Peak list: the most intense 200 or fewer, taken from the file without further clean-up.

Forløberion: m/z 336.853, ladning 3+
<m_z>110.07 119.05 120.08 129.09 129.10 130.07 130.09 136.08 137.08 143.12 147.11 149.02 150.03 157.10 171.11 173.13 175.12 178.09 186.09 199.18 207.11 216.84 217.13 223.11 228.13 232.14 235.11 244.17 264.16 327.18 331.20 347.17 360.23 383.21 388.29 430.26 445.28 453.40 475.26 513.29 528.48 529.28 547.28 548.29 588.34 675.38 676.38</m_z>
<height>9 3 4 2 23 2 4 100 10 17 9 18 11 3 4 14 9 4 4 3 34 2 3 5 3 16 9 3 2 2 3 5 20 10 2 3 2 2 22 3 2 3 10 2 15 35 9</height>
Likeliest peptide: VAYSLDGRK, probability 0.99
PTMs: none; Molecular formula: C44H73N13O14; Calculated monoisotopic mass: 1007.5400 Da; Precursor neutral mass: 1007.537 Da
Peak labels: immonium Y 136.08, y6+ 675.38, int. AY-CO 207.11, y1-H2O+ 129.10, y4+ 475.26, y3+ 360.23, a2+ 143.12, y5+ 588.34, immonium Y isotope 137.08, y6+ isotope 676.38, int. AY 235.11, y1+ 147.11, b2+ 171.11, y1-NH3+ 130.09

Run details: The study covers Homo sapiens and Mus musculus. Peptides were produced with trypsin as the protease. Acquired with HCD fragmentation.